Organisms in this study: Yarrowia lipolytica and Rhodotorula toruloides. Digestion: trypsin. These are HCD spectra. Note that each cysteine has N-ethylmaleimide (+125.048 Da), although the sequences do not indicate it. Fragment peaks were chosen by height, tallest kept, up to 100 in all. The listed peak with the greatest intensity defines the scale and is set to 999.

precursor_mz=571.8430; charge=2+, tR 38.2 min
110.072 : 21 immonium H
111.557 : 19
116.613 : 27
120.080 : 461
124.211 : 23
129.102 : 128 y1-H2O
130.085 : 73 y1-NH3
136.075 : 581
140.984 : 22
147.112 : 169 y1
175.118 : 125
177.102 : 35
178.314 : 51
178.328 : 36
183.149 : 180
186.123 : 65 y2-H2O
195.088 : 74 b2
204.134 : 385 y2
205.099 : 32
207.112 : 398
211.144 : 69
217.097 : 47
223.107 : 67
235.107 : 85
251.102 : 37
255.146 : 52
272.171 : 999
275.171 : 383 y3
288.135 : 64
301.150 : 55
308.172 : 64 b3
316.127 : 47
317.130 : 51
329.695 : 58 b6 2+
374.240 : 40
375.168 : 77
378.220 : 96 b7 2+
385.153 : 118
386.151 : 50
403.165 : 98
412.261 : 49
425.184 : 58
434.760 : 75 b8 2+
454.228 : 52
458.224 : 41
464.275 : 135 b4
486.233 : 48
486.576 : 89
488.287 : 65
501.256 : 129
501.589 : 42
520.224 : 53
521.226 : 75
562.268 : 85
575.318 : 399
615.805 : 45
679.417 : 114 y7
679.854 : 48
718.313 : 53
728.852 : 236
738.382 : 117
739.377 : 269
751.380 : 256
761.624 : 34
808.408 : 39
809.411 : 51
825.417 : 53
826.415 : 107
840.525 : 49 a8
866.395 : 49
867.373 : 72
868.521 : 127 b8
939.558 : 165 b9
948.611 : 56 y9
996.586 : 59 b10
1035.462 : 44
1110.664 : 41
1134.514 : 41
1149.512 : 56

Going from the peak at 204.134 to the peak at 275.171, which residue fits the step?
The spacing of 71.037 matches alanine (A), whose residue mass is 71.037.

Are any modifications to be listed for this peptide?
None to report.

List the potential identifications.
GHLRPPPIAGK, probability 0.99

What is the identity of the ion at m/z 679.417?
Ion y7 is the peak at m/z 679.417: the last 7 residues (PPPIAGK), charge 1+.

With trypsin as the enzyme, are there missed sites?
No site was missed.

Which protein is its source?
DNA-directed RNA polymerase subunit (FGENESH: predicted gene_5.196, A0A0K3CE40, Rhodotorula toruloides), residues 16 to 26.